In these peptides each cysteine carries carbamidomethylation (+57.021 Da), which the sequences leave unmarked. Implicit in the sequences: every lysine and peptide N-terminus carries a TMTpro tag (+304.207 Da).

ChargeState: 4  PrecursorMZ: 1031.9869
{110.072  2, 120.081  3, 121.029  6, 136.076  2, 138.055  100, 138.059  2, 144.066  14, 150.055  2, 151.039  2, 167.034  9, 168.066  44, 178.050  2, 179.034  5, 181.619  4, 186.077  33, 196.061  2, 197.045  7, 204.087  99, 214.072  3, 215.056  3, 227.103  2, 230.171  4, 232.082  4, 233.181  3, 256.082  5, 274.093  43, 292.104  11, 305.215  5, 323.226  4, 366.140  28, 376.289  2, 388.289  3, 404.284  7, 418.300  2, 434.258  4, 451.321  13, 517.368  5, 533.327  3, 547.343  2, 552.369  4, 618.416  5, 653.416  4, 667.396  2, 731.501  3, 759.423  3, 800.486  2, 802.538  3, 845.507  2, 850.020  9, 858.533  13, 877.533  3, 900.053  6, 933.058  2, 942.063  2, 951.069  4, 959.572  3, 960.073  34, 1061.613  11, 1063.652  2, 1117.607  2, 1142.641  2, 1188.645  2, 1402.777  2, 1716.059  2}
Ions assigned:
- 451.32: y1+ +K
- 552.37: y2+ +T
- 653.42: y3+ +T
- 800.49: y4+ +F
- 404.28: b1+ +V
- 517.37: b2+ +L
- 618.42: b3+ +T
- 731.50: b4+ +L
- 802.54: b5+ +A
- 1063.65: b7+ +NF
- 376.29: a1+
- 138.06: HexNAc fragment
- 144.07: HexNAc fragment
- 168.07: HexNAc-2H2O
- 186.08: HexNAc-H2O
- 204.09: HexNAc
- 274.09: NeuAc-H2O
- 292.10: NeuAc
- 366.14: HexHexNAc
- 858.53: Y0++
- 960.07: Y1++
- 1061.61: Y2++
- 1142.64: Y3++
- 1716.06: Y0+
- 120.08: imm. F
- 305.22: tag ion
Candidates:
1. VLTLANFTTK with an N-glycan of about 2409 Da, composition not settled | 90%
Observed mass: 4123.918 Da

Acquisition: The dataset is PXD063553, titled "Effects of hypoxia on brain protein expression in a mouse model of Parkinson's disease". The biological material was derived from Mus musculus. The peptides come from proteins digested with trypsin. Precursors were fragmented using HCD.